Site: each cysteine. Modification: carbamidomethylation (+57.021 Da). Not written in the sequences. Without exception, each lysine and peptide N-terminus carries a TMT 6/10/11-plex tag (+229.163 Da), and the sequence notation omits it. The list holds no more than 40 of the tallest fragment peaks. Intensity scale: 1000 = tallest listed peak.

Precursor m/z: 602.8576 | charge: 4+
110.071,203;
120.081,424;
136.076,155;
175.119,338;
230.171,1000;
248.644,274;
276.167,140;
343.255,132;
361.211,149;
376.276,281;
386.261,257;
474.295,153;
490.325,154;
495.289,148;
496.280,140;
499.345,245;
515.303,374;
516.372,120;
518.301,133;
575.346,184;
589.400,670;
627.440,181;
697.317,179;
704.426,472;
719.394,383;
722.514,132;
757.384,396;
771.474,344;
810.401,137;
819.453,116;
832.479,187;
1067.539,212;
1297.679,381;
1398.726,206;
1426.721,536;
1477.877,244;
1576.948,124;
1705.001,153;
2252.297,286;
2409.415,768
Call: IGDFGLVTSLKN[+0.9840]DGKR
Confidence in the match: 99%
Explained intensity: 42%
Cleavages seen: 9 of 15
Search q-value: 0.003
Protein's organism: Homo sapiens
Marked peaks: y1 = 175.119; y3 = 589.400; y4 = 704.426; y5 = 819.453; y9 = 1477.877; y10 = 1576.948; b1 = 343.255; b3 = 515.303; b5 = 719.394; b6 = 832.479; b12 = 1705.001; imm F = 120.081; whole tag = 230.171

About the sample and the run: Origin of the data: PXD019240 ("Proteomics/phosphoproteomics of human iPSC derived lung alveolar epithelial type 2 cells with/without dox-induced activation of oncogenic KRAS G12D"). Sample species: Homo sapiens. Experimental condition: strain: iPSC line with NKX2-1 GFP and SFTPC tdTomato reporters; material: iPSC-derived alveolar epithelial type 2 cells; genotype: doxycycline-inducible KRAS G12D in AAVS1; extract: whole proteome; tmt mix: doxycycline vs vehicle. The proteins had been digested by trypsin. Spectra were acquired on Q Exactive HF-X. Charge deconvolution was applied to those fragments whose charge was readable.